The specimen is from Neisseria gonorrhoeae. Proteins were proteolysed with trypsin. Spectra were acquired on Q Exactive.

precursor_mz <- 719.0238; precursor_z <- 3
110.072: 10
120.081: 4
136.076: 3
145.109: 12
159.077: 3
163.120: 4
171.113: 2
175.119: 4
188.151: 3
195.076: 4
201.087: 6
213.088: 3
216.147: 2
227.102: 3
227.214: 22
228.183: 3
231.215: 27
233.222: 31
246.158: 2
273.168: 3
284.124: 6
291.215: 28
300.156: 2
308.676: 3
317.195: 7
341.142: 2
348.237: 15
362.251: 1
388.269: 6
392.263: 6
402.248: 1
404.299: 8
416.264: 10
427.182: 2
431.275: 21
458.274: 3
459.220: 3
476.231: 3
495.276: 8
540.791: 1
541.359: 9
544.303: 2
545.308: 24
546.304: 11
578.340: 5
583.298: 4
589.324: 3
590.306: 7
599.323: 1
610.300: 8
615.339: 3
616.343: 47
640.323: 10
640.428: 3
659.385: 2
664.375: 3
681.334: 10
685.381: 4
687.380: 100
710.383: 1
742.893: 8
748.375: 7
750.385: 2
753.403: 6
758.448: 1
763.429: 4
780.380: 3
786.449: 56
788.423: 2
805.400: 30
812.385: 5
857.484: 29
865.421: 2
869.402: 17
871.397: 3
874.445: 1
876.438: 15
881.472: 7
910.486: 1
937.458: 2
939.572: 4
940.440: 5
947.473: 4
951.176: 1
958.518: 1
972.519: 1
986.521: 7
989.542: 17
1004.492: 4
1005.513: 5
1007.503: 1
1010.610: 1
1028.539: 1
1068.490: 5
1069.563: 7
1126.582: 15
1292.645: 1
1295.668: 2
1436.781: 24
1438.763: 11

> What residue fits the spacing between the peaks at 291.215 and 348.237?
The difference is 57.022, which corresponds to glycine (G), residue mass 57.021.

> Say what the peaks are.
687.38 = b6; 786.45 = b7; 616.34 = b5; 805.40 = y7-CH4SO; 857.48 = b8; 291.22 = y1; 545.31 = b4; 431.28 = y3-CH4SO; 869.40 = y7; 348.24 = y2; 1126.58 = b11-H2O; 876.44 = y8-CH4SO; 145.11 = cleaved tag; 546.30 = y4-CH4SO; 681.33 = y5; 416.26 = b3; 610.30 = y4; 495.28 = y3; 1069.56 = b10-H2O; 317.20 = b2; 748.38 = y6-CH4SO; 986.52 = b9; 201.09 = int EA; 388.27 = a3; 812.39 = y6; 940.44 = y8; 1068.49 = y10; 1004.49 = y10-CH4SO; 947.47 = y9-CH4SO; 159.08 = int TG; 659.39 = a6; 246.16 = b1; 171.11 = int AV; 300.16 = int AVE

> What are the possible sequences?
[+144.1021]-TAVEAAVAETGAAGMADM[+15.9949]GK[+144.1021]
Match probability: 99%
Could also be: n/a

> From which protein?
GatB/Yqey domain-containing protein (yqeY, A0A378W0J7), residues 133 to 152; number of other genes with the same peptide: 2.

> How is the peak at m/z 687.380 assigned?
The peak at m/z 687.380 comes from b6, that is, the first 6 residues (TAVEAA), charge 1+.

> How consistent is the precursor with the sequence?
Computed m/z 719.0253, giving -2.1 ppm error.